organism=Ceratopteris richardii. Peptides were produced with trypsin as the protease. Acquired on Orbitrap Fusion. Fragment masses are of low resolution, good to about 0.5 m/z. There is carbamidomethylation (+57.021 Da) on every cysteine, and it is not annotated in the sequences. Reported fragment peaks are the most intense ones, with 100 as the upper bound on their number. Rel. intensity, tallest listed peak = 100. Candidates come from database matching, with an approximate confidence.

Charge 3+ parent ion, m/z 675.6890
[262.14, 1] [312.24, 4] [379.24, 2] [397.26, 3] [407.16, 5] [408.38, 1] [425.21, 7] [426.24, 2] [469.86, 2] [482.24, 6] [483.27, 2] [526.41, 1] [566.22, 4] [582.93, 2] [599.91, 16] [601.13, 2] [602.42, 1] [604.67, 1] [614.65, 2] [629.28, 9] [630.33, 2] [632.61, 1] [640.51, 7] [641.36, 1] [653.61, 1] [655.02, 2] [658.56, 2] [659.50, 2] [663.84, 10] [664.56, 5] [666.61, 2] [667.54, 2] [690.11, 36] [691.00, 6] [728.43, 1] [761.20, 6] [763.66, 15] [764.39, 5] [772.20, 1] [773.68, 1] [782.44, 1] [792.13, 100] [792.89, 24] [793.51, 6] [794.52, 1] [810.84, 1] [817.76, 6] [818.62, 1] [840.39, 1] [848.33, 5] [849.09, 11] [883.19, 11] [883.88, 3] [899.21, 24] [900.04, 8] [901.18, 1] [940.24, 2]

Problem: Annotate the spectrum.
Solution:
b3-H2O	312.24
b4-H2O	425.21
b4-H2O isotope	426.24
y7^2	469.86
b5-H2O	482.24
b5-H2O isotope	483.27
y9^2	582.93
y15^3	599.91
b6-H2O	629.28
b6-H2O isotope	630.33
y10^2	640.51
y11^2	690.11
y12^2	763.66
y6-H2O	764.39
y13^2	792.13
y15^2	899.21

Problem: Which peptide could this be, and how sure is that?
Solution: EVTLGFVDLLRDDYIEK
Match confidence: 0.99

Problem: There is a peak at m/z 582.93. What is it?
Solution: m/z 582.93 is due to y9^2, that is, the last 9 residues (LLRDDYIEK), charge 2+.

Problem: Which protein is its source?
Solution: Ribulose bisphosphate carboxylase large chain (rbcL, A0A097A054), residues 340 to 356; it is shared, with other genes numbering 6.

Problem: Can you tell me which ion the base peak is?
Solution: That's y13^2 at m/z 792.13, in other words the last 13 residues (GFVDLLRDDYIEK), charge 2+.